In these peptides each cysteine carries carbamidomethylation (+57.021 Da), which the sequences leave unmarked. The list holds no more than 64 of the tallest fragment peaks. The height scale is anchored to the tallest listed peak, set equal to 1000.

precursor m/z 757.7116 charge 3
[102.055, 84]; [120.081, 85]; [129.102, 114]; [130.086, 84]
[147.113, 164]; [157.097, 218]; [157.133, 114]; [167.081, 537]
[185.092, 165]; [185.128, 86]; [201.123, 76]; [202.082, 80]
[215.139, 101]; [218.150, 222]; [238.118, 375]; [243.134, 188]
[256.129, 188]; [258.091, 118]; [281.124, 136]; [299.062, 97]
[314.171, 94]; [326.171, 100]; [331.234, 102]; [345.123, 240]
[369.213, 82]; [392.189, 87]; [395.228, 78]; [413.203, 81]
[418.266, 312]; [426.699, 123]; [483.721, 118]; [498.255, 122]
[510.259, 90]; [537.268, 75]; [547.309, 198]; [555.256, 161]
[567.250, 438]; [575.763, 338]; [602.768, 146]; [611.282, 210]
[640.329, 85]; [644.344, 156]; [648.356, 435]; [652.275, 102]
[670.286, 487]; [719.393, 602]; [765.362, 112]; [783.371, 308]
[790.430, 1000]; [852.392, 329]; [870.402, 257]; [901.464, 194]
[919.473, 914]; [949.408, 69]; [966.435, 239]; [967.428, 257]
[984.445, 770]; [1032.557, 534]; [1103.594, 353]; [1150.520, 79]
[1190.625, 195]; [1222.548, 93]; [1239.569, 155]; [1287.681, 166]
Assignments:
ion	m/z
immonium E	102.055
y1-H2O	129.102
y1-NH3	130.086
y1	147.113
int. PS-CO	157.097
int. AL-CO	157.133
int. PS-H2O	167.081
int. PS	185.092
int. AL	185.128
y2-NH3	201.123
int. SN	202.082
int. LE-CO	215.139
y2	218.150
int. PSA-H2O	238.118
int. LE	243.134
int. PSA	256.129
b2	258.091
int. ALE	314.171
int. PID	326.171
y3	331.234
b3	345.123
int. PSAL	369.213
int. PSPI	395.228
int. SPID	413.203
y4	418.266
int. PSALE	498.255
int. PSPID	510.259
y5	547.309
b5	555.256
int. PIDLSN	640.329
y13++	644.344
y6	648.356
b6-H2O	652.275
b6	670.286
y7	719.393
b7-H2O	765.362
b7	783.371
y8	790.430
b8-H2O	852.392
b8	870.402
y9-H2O	901.464
y9	919.473
b9-H2O	966.435
b9	984.445
y10	1032.557
y11	1103.594
b11-H2O	1150.520
y12	1190.625
b12-NH3	1222.548
b12	1239.569
y13	1287.681
Possible sequences:
  CPSPIDLSNPSALEAATESLAK	high, 95%
PTMs: only the fixed ones
Monoisotopic mass: 2270.1100 Da
Precursor mass error: +1.3 ppm
Matched intensity: 85%
Backbone bonds with an ion: 19 of 21
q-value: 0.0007
Source protein: Fetuin-B (Fetub, Q9QXC1)
Residues: 157-178
Protein's organism: Mus musculus
Precursor neutral mass: 2270.113 Da
Specificity: one end was not made by the enzyme

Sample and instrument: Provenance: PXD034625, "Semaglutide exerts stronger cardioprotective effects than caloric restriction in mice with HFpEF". Biological source: Mus musculus. The sample: material: blood plasma. The proteins were cleaved with trypsin. MS/MS fragmentation: HCD.